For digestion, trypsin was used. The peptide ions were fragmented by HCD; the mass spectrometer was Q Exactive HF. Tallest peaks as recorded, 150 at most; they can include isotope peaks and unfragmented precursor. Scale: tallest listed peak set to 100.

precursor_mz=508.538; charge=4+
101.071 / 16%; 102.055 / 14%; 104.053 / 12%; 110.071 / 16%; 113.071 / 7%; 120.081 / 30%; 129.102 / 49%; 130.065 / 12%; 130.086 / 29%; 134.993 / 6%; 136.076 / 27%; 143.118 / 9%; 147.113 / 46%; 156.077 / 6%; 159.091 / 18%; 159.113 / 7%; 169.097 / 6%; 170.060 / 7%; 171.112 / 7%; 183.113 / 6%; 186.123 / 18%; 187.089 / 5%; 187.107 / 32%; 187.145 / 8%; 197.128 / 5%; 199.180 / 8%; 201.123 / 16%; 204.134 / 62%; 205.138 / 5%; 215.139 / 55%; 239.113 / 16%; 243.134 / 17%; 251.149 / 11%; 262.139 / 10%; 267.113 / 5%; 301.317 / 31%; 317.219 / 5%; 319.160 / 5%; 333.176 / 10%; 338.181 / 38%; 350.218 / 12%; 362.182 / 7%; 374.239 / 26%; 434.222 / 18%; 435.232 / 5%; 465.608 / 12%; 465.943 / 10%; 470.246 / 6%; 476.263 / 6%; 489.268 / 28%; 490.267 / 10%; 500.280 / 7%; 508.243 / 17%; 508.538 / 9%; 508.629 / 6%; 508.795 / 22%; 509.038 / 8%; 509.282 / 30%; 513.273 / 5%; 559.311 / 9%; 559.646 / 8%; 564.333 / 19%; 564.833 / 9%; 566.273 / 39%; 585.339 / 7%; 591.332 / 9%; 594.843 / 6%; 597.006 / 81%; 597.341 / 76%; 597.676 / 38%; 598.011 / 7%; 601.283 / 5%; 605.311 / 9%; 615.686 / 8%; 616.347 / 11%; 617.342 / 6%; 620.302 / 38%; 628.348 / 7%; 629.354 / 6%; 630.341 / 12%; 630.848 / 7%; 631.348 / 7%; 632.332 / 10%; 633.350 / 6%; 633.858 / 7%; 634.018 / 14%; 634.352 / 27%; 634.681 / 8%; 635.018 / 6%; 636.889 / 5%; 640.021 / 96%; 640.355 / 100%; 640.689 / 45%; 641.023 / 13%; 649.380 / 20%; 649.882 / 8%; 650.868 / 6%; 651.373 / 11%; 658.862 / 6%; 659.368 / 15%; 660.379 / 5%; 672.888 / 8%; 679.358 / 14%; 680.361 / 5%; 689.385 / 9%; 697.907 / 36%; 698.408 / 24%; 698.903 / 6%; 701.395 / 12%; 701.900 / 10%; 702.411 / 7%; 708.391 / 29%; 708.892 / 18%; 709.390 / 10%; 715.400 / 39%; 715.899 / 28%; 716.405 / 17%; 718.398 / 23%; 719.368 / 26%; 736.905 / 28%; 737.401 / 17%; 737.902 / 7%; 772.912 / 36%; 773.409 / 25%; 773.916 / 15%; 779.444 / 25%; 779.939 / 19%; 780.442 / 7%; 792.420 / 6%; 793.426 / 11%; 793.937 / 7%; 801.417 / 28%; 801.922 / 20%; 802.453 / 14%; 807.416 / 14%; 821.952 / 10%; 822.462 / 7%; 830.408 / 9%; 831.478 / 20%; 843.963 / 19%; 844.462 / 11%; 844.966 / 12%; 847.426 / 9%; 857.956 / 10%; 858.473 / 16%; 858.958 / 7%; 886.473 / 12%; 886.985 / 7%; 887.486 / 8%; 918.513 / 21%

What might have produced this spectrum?
LELNSGRRYGLIGLN[+0.9840]GIGK
Probability: 99%
Runners-up: -

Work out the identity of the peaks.
640.355 (y18^3 iso1), 640.021 (y18^3), 597.006 (y17^3), 597.341 (y17^3 iso1), 204.134 (y2), 215.139 (a2), 129.102 (y1-H2O), 147.113 (y1), 640.689 (y18^3 iso2), 715.400 (b13^2), 597.676 (y17^3 iso2), 187.107 (y2-NH3), 130.086 (y1-NH3), 715.899 (b13^2 iso1), 489.268 (y5), 136.076 (immonium Y), 374.239 (y4), 186.123 (y2-H2O), 243.134 (b2), 716.405 (b13^2 iso2), 659.368 (y7), 102.055 (immonium E), 641.023 (y18^3 iso3), 630.341 (b11^2), 857.956 (b16^2), 490.267 (y5 iso1), 559.311 (y16^3), 508.538 (prec^4), 559.646 (y16^3 iso1), 159.113 (y3^2), 630.848 (b11^2 iso1), 598.011 (y17^3 iso3), 631.348 (b11^2 iso2), 205.138 (y2 iso1), 317.219 (y3)

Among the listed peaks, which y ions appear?
y1, y2, y3, y4, y5, y7, y16, y17 and y18.